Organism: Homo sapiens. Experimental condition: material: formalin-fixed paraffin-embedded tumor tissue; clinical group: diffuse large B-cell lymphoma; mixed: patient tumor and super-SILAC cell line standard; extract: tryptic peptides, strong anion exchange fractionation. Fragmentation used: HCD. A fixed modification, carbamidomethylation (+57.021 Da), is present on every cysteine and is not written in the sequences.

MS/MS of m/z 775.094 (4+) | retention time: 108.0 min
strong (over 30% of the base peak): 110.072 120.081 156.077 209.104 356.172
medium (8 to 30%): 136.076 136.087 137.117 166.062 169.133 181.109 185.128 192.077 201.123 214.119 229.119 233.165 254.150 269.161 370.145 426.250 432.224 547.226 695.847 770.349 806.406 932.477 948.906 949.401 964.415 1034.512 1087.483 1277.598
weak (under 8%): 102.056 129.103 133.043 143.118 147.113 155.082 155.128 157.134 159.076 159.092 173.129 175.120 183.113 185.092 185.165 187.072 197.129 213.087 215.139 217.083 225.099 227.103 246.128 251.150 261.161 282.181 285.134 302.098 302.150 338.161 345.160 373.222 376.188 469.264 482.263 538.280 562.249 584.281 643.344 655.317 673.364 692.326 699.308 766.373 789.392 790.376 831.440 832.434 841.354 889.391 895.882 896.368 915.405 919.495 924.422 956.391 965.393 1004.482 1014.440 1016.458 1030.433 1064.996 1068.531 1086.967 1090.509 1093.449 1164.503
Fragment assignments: y(1) = 156.077; b(2) = 209.104; immonium H = 110.072; immonium F = 120.081; b(3) = 356.172; immonium Y = 136.076; a(2) = 181.109; b(7) = 770.349; internal FL-28 = 233.165; internal IS = 201.123; y(16)^2+ = 964.415; y(18)^2+ = 1087.483; y(8)^2+ = 547.226; y(2) = 269.161; internal LD = 229.119; y(3) = 432.224; internal PGF = 302.150; y(20)^2+ = 1164.503; y(7) = 956.391; internal FLD = 376.188; internal GT = 159.076; internal PG = 155.082; internal TI = 215.139; internal FL = 261.161; y(15)^2+ = 895.882; internal IS-28 = 173.129; internal PGFVH = 538.280; b(5) = 584.281; internal TI-18 = 197.129; b(9) = 924.422; internal IS-18 = 183.113; b(3)-18 = 338.161; b(4) = 469.264; internal DA = 187.072; y(8) = 1093.449; y(2)-18 = 251.150; internal DAD = 302.098; b(6) = 655.317; internal HS = 225.099; internal HF = 285.134; internal DP = 213.087; b(24)^3+ = 889.391; y(6) = 841.354; internal DP-28 = 185.092
Leading candidate: AHFLDADPGFVHSDGTISHHDMYDYLH
Confidence: very strong
Elemental formula: C139H189N37O43S | Theoretical neutral mass: 3096.3461 Da | Cleavages seen: 15 of 26 | Measured neutral mass: 3096.347 Da | Order taken from the database: A1-H2, P8-G9, F10-V11, S13-H19, M22-D24